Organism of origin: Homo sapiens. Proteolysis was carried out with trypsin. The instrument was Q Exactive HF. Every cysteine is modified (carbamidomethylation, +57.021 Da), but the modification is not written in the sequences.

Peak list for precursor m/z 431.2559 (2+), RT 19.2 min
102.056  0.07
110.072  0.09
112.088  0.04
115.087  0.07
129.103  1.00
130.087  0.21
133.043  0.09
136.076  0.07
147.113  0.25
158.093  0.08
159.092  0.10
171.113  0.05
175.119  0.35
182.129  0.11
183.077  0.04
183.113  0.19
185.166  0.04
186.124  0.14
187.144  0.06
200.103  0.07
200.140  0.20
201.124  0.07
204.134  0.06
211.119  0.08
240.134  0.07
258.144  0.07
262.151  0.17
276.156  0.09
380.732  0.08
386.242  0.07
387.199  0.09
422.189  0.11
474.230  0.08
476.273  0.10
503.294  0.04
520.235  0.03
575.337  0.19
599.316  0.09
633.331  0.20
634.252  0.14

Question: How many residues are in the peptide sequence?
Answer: Its length is 8 residues.

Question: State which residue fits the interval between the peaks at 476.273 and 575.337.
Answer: The residue mass of valine (V) is 99.068, which matches the gap of 99.064.

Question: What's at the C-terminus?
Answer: That is lysine (K).

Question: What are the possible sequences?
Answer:
1. TGKVTVEK	0.99

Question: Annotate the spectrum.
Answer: y1-H2O at 129.103; y1 at 147.113; y1-NH3 at 130.087; y5 at 575.337; y4 at 476.273; y2 at 276.156; y7++ at 380.732; imm(E) at 102.056; y2-H2O at 258.144; b4 at 386.242